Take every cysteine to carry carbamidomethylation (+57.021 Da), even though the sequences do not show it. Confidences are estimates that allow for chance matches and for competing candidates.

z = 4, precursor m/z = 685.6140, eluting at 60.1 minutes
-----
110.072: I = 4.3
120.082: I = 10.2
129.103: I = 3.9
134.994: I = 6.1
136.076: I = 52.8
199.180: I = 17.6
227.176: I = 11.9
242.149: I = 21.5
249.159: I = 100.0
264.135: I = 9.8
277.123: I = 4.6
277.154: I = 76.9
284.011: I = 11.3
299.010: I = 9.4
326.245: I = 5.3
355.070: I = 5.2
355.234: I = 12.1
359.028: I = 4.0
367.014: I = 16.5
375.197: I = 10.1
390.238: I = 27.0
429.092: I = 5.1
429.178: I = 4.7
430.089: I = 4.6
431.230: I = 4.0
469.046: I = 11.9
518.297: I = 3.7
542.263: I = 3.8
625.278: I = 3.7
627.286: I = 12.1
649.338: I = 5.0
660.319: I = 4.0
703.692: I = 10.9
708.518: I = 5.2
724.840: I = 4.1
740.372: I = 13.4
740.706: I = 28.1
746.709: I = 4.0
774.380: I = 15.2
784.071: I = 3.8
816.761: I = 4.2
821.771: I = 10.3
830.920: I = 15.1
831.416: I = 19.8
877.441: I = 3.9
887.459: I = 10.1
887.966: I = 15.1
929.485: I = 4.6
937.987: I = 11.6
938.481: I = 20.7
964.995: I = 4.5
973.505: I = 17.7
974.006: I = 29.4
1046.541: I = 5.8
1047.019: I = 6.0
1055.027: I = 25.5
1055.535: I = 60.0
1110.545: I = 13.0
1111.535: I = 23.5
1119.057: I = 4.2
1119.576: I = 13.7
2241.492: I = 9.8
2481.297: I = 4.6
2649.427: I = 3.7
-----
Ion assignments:
ion	m/z
y3	375.197
y5	627.286
y6	740.372
y7	877.441
y9	1111.535
y11++	660.319
y12++	724.840
y13++	774.380
y14++	830.920
y15++	887.459
y16++	937.987
y17++	973.505
y17+++	649.338
y18++	1055.027
y18+++	703.692
y19++	1119.057
y20+++	784.071
y21+++	821.771
b2	277.154
b3	390.238
y1-H2O	129.103
y16-NH3++	929.485
y17-NH3++	964.995
y19-NH3++	1110.545
a2	249.159
int. LL-CO	199.180
int. LL	227.176
int. LQ	242.149
int. LLV	326.245
int. LLQ	355.234
int. YLLQ	518.297
imm(H)	110.072
imm(Y)	136.076
y14++ isotope	831.416
y15++ isotope	887.966
y16++ isotope	938.481
y17++ isotope	974.006
y18++ isotope	1055.535
Potential peptides:
  IYLLQYATLLVEHAPHHIHDNNK, probability 0.99
Elemental formula: C126H191N35O34; Precursor error: -0.9 ppm; Organism: Homo sapiens; Measured neutral mass: 2738.427 Da

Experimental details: Species: Homo sapiens. Proteins were subjected to digestion with trypsin. The experiment used HCD for fragmentation.